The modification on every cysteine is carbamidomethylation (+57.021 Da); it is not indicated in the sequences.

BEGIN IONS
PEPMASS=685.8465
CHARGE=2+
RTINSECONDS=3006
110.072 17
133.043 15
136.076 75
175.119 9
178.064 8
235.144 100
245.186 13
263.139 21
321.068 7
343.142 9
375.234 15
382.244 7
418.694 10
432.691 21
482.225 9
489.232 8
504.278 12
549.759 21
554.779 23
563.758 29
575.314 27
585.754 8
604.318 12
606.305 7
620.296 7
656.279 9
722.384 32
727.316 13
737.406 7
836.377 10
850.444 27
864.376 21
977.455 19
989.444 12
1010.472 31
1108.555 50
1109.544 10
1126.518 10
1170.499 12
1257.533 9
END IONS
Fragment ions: y2 +LL (245.186), y3 +H (382.244), y6 +HFA (737.406), y10 (1108.555), y10 2+ (554.779), y11 2+ +V (604.318), b2 +YV (263.139), b9 (989.444), b10 +H (1126.518), b10 2+ (563.758), b11 2+ +L (620.296), a2 (235.144), imm. H (110.072), imm. Y (136.076)
Match: YVGGQEHFAHLL
Probability: 99%
Chemical formula: C64H91N17O17
Bonds covered: 6 of 11
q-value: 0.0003
Protein's organism: Homo sapiens
Specificity: one end was not made by the enzyme
Order not fixed by the main ion series: G3-E6, H7-A9

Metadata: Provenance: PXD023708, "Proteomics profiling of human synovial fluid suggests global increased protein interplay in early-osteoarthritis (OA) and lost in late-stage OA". Sample organism: Homo sapiens. Sample details: material: synovial fluid; clinical group: knee osteoarthritis. The proteins underwent trypsin digestion. Instrument used: Q Exactive HF-X. Fragmentation used: HCD.